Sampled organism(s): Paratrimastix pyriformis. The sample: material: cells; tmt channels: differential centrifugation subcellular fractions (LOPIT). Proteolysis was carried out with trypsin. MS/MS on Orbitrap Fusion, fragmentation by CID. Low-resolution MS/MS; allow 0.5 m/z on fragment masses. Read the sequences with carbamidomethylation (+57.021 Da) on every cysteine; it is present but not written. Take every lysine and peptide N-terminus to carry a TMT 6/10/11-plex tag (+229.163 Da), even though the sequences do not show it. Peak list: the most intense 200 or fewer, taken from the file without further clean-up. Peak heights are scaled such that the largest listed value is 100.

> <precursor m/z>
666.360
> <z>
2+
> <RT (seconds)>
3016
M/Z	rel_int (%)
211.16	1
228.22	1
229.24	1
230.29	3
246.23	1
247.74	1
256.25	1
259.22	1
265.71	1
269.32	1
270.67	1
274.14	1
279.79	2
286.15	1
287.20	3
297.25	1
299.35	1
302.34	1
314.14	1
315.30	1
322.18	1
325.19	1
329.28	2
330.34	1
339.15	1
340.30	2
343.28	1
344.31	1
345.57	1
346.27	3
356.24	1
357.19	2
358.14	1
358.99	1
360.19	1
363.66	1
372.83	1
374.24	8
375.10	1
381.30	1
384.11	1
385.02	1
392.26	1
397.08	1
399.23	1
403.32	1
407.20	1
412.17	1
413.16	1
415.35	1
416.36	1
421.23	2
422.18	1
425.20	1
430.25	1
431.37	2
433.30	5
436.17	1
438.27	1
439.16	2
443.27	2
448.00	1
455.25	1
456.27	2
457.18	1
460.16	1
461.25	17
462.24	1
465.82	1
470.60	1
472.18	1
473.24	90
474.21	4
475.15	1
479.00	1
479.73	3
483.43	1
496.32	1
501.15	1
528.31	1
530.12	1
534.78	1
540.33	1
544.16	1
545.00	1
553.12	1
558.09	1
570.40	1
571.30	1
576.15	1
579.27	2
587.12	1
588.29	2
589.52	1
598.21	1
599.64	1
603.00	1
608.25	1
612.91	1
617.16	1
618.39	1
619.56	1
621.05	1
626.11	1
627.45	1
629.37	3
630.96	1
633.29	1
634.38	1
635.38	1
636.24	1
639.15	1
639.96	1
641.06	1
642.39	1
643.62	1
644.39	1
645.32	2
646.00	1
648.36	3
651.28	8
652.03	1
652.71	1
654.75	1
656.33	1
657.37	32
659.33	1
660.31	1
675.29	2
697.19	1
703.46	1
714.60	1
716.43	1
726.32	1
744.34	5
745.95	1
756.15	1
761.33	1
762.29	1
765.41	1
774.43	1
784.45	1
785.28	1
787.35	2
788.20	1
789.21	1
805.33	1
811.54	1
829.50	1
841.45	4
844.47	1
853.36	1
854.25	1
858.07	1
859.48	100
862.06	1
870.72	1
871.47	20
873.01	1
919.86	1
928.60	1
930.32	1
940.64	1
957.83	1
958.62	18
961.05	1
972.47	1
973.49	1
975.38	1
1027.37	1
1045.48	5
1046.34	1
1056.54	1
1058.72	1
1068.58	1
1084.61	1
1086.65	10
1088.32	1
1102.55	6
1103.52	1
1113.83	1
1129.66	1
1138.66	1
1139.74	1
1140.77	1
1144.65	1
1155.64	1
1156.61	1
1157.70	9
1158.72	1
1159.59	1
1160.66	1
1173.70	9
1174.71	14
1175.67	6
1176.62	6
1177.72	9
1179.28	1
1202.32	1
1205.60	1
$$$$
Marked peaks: 287.20 (b1), 346.27 (a2), 374.24 (y3 or b2), 433.30 (a3), 443.27 (b3-H2O), 456.27 (y4-NH3), 457.18 (y4-NH3 isotope), 461.25 (b3), 462.24 (b3 isotope), 473.24 (y4), 474.21 (y4 isotope), 479.73 (y9++), 588.29 (y5), 629.37 (a5), 675.29 (y6), 744.34 (b6), 841.45 (b7-H2O), 859.48 (b7), 871.47 (y8), 958.62 (y9 or b8), 1045.48 (y10), 1046.34 (y10 isotope), 1086.65 (b9), 1157.70 (b10), 1158.72 (b10 isotope)
ID: GSSPVSDVQAR
Confidence in the match: firm
Mods: only the fixed ones | Formula: C52[13C]4H95N16[15N]O20 | Calculated monoisotopic mass: 1330.7044 Da | Bonds covered: 8 of 10 | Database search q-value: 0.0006 | Taxon: Paratrimastix pyriformis | Precursor neutral mass: 1330.705 Da | Order not fixed by the main ion series: P4-V5, V8-Q9